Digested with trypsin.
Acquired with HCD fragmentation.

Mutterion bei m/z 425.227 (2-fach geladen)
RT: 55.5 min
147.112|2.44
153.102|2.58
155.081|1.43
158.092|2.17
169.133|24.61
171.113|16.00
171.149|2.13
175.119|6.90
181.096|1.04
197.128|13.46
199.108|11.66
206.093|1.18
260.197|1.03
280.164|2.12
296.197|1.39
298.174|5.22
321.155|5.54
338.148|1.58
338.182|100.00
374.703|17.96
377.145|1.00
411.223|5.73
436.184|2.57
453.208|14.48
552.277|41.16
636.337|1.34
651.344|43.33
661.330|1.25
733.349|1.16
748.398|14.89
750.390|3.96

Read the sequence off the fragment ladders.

The precursor ion (m/z 425.227, charge 2+) has a neutral mass of 848.439 Da.

The y series is read from the C-terminus and starts from water plus a proton (19.018):
y1 175.119: +156.101 = R
y2 338.182: +163.063 = Y
y3 453.208: +115.026 = D
y4 552.277: +99.069 = V
y5 651.344: +99.067 = V
y6 748.398: +97.054 = P
Final y -> MH+: 101.05 = T

Reading from the N-terminal end, the b series starts at a proton (1.007):
b2 199.108: +198.101 = a gap that fits P + T (order open)
b3 298.174: +99.066 = V

Peptide matched to the spectrum: TPVVDYR, computed mass 848.439 Da.

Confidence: confident
What each peak is:
- y1, 175.119
- y2, 338.182
- y3, 453.208
- y4, 552.277
- y5, 651.344
- y6, 748.398
- y6++, 374.703
- b2, 199.108
- b3, 298.174
- y1-NH3, 158.092
- y2-NH3, 321.155
- y3-NH3, 436.184
- b2-H2O, 181.096
- b3-H2O, 280.164
- a2, 171.113
- internal PV-CO, 169.133
- internal PV, 197.128
- internal PVV, 296.197
- internal PVVD, 411.223